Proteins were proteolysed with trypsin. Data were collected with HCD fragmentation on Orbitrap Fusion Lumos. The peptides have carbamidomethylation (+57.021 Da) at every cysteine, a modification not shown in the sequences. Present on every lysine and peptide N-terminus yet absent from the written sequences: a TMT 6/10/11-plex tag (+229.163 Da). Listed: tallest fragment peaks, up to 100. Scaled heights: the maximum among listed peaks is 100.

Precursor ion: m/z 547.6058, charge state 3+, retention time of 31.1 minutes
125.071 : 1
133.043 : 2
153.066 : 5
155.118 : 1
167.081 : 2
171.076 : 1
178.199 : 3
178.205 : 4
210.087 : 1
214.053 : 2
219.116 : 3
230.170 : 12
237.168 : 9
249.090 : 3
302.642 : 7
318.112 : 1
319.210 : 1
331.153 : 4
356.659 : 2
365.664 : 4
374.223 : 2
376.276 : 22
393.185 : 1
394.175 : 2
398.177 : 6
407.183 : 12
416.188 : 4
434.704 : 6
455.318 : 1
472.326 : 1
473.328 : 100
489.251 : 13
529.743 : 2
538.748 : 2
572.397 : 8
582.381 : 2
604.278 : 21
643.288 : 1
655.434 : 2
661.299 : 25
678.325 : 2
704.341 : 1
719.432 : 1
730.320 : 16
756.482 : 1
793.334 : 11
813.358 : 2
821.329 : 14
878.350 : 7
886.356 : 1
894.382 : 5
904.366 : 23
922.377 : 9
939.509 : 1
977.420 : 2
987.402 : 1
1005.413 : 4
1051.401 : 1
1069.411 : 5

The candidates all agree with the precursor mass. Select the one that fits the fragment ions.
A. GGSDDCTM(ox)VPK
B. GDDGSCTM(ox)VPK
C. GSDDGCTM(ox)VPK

C. b and y ions matched: 9 for A, 9 for B and 12 for C.

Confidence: almost certain
Ions assigned: 473.328 -> y2+, 661.299 -> b5+, 904.366 -> b7-H2O+, 376.276 -> y1+, 604.278 -> b4+, 821.329 -> b6+, 489.251 -> b3+, 230.170 -> tag ion, 793.334 -> a6+, 922.377 -> b7+, 237.168 -> y2++, 572.397 -> y3+, 894.382 -> a7+, 1069.411 -> b8+, 1005.413 -> b8-CH4SO+, 249.090 -> internal-TM(ox), 133.043 -> imm C(cam), 655.434 -> y4-CH4SO+, 374.223 -> b2+, 719.432 -> y4+, 643.288 -> b5-H2O+, 756.482 -> y5-CH4SO+, 1051.401 -> b8-H2O+, 455.318 -> y2-H2O+